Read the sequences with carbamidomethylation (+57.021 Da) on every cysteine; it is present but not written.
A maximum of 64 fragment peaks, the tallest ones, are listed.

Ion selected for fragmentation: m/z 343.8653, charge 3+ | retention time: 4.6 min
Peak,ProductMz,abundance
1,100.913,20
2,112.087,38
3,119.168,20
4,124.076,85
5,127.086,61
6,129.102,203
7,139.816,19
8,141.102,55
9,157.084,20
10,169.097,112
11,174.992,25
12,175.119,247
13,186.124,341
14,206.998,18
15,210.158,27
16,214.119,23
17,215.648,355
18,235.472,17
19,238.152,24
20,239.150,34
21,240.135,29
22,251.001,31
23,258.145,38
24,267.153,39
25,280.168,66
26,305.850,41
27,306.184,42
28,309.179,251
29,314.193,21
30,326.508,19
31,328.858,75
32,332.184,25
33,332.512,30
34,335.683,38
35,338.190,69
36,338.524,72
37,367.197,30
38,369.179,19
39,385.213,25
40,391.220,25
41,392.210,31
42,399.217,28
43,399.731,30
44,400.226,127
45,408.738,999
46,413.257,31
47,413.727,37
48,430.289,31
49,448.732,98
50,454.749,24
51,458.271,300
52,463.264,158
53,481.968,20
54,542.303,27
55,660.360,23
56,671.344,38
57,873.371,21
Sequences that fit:
- NVKEEVRR (very high)
Elemental formula: C42H76N16O14
Precursor error: +1.3 ppm
Matched intensity: 63%
Explained peaks: 175.119 [y_1], 430.289 [y_3], 215.648 [y_3(2+)], 280.168 [y_4(2+)], 408.738 [y_6(2+)], 458.271 [y_7(2+)], 305.850 [y_7(3+)], 214.119 [b_2], 314.193 [y_2-17], 413.257 [y_3-17], 542.303 [y_4-17], 671.344 [y_5-17], 335.683 [y_5-18(2+)], 399.731 [y_6-18(2+)], 400.226 [y_6-17(2+)], 186.124 [a_2], 338.190 [p-17(3+)], 240.135 [internal KE-18], 258.145 [internal KE], 112.087 [Imm-R-17], 306.184 [y_7(3+) M+1], 338.524 [p-17(3+) M+1]

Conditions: Source species: Salmo salar. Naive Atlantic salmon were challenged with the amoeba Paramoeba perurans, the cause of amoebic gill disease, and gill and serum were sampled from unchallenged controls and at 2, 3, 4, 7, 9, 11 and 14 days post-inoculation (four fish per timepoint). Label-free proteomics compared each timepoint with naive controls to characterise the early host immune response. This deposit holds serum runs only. Recorded for this sample: material: blood serum. Protease for the digest: trypsin. Recorded with HCD fragmentation (instrument: Q Exactive).